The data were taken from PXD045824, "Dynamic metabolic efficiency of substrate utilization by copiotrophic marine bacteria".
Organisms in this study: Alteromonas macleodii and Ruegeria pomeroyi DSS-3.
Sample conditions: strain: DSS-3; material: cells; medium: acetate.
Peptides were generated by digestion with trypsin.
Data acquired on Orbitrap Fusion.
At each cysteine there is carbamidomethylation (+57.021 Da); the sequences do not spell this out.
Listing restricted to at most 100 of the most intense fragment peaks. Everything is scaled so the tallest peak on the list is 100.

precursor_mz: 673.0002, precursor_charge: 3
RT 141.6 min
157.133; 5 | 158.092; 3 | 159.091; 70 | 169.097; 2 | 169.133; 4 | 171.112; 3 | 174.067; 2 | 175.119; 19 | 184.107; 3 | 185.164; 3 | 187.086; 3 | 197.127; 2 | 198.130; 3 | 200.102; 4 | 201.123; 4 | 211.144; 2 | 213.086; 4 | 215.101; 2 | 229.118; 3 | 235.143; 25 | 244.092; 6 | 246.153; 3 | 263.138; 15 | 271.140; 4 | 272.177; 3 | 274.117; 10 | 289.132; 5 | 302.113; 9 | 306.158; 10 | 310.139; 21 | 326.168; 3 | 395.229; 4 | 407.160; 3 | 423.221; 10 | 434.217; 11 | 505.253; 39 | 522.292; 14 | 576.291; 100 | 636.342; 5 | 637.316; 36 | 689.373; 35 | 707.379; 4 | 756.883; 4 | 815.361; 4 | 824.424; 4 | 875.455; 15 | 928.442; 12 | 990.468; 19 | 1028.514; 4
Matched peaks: [(175.119, "y1"), (306.158, "y2"), (434.217, "y3"), (505.253, "y4"), (576.291, "y5"), (689.373, "y6"), (875.455, "y7"), (263.138, "b2"), (815.361, "b7"), (928.442, "b8"), (158.092, "y1-NH3"), (289.132, "y2-NH3"), (235.143, "a2"), (200.102, "int. AQ"), (201.123, "int. DL-CO"), (213.086, "int. PD"), (215.101, "int. VD"), (229.118, "int. DL"), (244.092, "int. EN"), (271.140, "int. AAQ"), (274.117, "int. DW-CO"), (302.113, "int. DW"), (310.139, "int. PPD"), (326.168, "int. PDL"), (423.221, "int. PPDL"), (522.292, "int. PPDLV"), (637.316, "int. PPDLVD"), (159.091, "imm(W)")]
Candidates:
1. VYENPPDLVDWLAAQMR (secure)
Modifications: none
Matched intensity: 85%
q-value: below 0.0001
Source protein: 3-keto-5-aminohexanoate cleavage protein (SPOA0042, Q5LLI5)
Order taken from the database: V1-Y2, E3-D7, V9-D10